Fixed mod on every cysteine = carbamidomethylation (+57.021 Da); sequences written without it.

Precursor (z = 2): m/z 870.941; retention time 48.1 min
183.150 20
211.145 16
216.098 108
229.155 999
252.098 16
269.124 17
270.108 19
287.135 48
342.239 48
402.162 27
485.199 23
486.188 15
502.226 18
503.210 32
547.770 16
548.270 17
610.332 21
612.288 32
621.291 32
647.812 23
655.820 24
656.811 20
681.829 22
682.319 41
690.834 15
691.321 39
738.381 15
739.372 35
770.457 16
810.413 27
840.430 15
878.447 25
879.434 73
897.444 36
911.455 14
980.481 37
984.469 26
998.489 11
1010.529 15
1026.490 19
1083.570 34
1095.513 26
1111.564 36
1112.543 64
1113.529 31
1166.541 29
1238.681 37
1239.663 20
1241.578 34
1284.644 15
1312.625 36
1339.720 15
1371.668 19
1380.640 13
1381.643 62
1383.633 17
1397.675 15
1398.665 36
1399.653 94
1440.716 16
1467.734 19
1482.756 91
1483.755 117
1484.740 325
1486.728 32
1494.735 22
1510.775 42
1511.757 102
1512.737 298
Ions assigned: 229.155 is y2+ +PL, 342.239 is y3+ +L, 1238.681 is y11+, 1339.720 is y12+ +T, 216.098 is b2+ +TN, 287.135 is b3+ +A, 402.162 is b4+ +N(deam), 503.210 is b5+ +T, 984.469 is b9+, 1112.543 is b10+ +Q, 1241.578 is b11+ +Q(deam), 621.291 is b11++, 1312.625 is b12+ +A, 656.811 is b12++, 1399.653 is b13+ +S, 1512.737 is b14+ +L, 211.145 is y2-H2O+, 269.124 is b3-H2O+, 270.108 is b3-NH3+, 485.199 is b5-H2O+, 486.188 is b5-NH3+, 1095.513 is b10-NH3+, 547.770 is b10-H2O++, 612.288 is b11-H2O++, 647.812 is b12-H2O++, 1381.643 is b13-H2O+, 691.321 is b13-H2O++, 1494.735 is b14-H2O+, 1484.740 is a14+, 610.332 is int(PDRLQ), 739.372 is int(PDRLQQ(deam)), 548.270 is b10-H2O++ 13C
First choice: TNAN(deam)TPDRLQQ(deam)ASLPL
Est. probability: 65%
Close rivals: TNAN(deam)TPDRLQ(deam)QASLPL, 35%
Localization is not certain.
Protein: Chymotrypsinogen A (P00766)
Species: Bos taurus

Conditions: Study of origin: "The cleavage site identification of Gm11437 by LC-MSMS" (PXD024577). This sample is of Mus musculus origin. The study aims to find the cleavage site that produces Famsin, the N-terminal cleavage product of the single-transmembrane protein Gm11437. The N-terminal product was purified from the culture medium of Sf9 insect cells infected with Gm11437-FLAG-His. The protein gel band was digested with different protease combinations and analysed by LC-MS/MS to map its sequence. Conditions of this sample: strain: Sf9 cells; material: purified protein from culture medium (gel band); genotype: expression of mouse Gm11437-FLAG-His; extract: in-gel digestion. Digested with chymotrypsin. Acquisition instrument: Q Exactive.